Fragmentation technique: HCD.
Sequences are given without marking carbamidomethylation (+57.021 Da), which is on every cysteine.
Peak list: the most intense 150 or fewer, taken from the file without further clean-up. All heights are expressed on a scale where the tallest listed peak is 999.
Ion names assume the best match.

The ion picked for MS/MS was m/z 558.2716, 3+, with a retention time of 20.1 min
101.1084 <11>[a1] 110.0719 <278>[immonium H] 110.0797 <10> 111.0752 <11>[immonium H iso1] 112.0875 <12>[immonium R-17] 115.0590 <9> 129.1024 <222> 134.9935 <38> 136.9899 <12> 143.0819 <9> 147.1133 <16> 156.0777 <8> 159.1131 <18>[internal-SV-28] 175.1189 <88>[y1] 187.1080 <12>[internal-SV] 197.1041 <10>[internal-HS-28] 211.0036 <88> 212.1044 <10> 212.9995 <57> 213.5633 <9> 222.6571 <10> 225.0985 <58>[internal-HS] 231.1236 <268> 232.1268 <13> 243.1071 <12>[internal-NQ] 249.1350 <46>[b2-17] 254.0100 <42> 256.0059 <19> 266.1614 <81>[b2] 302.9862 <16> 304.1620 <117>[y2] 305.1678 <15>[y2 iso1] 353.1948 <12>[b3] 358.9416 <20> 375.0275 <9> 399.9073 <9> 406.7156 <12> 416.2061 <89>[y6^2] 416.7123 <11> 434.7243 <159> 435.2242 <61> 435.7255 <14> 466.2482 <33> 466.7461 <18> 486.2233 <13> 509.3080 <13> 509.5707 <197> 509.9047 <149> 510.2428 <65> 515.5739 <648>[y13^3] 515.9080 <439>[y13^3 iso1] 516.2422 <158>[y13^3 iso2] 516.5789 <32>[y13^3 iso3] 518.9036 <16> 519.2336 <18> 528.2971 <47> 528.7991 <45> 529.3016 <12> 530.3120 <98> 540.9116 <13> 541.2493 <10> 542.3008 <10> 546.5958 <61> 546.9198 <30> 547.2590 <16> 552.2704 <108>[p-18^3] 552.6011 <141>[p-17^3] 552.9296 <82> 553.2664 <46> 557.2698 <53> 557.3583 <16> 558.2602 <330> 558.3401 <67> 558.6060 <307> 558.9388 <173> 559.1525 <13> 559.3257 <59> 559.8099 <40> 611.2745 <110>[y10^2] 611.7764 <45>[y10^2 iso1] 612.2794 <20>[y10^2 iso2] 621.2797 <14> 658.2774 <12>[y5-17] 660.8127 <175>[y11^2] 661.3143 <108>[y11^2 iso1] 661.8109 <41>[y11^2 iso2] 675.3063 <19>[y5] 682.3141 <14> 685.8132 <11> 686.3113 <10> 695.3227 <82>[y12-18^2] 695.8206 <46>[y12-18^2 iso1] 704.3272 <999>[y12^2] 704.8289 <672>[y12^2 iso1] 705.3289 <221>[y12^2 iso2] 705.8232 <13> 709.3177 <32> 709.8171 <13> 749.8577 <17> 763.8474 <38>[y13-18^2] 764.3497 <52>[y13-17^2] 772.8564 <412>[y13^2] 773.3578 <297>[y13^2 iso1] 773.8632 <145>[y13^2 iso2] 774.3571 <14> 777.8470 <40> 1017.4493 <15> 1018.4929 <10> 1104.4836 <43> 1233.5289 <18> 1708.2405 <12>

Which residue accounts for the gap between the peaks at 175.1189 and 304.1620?
The gap comes to 129.0431. The residue that fits is glutamate (E), residue mass 129.0426.

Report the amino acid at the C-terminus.
Arginine (R)

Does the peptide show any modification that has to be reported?
No reportable modification.

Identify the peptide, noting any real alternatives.
1) KHSVSTSDRNQEER [99%]